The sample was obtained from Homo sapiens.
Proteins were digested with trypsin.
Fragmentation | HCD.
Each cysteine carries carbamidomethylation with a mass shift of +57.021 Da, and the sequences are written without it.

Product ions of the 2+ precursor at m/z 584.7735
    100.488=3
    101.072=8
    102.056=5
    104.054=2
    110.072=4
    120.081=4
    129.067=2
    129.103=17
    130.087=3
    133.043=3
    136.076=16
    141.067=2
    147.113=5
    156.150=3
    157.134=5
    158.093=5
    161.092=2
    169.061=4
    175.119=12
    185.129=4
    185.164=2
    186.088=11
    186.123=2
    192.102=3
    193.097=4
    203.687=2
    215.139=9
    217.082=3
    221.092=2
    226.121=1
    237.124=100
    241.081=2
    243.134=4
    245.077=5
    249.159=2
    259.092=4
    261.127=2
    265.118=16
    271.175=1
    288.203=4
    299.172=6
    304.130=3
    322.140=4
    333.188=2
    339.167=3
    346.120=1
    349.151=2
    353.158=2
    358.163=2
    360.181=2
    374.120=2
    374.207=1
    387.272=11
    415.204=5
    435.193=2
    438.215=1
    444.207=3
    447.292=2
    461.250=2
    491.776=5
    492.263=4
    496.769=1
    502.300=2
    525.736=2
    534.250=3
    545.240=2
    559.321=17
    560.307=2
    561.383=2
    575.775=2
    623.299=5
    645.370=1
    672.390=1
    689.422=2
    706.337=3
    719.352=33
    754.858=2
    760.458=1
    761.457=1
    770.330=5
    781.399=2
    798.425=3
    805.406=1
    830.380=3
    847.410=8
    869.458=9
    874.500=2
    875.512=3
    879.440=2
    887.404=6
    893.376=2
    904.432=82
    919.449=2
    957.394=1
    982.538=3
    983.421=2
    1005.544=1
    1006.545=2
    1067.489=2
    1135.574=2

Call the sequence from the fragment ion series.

Given a precursor m/z of 584.7735 and a charge of 2+, the neutral mass equals 1167.532 Da.

Start at 19.018 (water plus a proton) and follow the y series from the C-terminus:
y1 175.119: +156.101 = R
y2 288.203: +113.084 = L/I
y3 387.272: +99.069 = V
y4 502.300: +115.028 = D
y5 559.321: +57.021 = G
y6 719.352: +160.031 = C(+57.02)
y7 847.410: +128.058 = Q
y8 904.432: +57.022 = G
y9 1067.489: +163.057 = Y
MH+ - last y ion: 101.05 = T

Start at 1.007 (a proton) and follow the b series from the N-terminus:
b2 265.118: +264.111 = tentatively T + Y, order unknown
b3 322.140: +57.022 = G

Matched to TYGQCGDVLR, 1167.534 Da calc. The masses do not tell L from I, so that choice is not read from the ladders.

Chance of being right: 99%
Ion assignments: y1 = 175.119 | y2 = 288.203 | y3 = 387.272 | y4 = 502.300 | y5 = 559.321 | y6 = 719.352 | y6++ = 360.181 | y7 = 847.410 | y8 = 904.432 | y9 = 1067.489 | y9++ = 534.250 | b2 = 265.118 | b3 = 322.140 | y1-NH3 = 158.093 | y2-NH3 = 271.175 | y7-NH3 = 830.380 | y7-H2O++ = 415.204 | y8-NH3 = 887.404 | y8-NH3++ = 444.207 | y9-NH3++ = 525.736 | b3-H2O = 304.130 | a2 = 237.124 | p-H2O++ = 575.775 | int(GQ) = 186.088 | int(YG-CO) = 193.097 | int(YG) = 221.092 | int(GQC) = 346.120 | int(YGQ) = 349.151 | Q immonium = 101.072 | C(cam) immonium = 133.043 | Y immonium = 136.076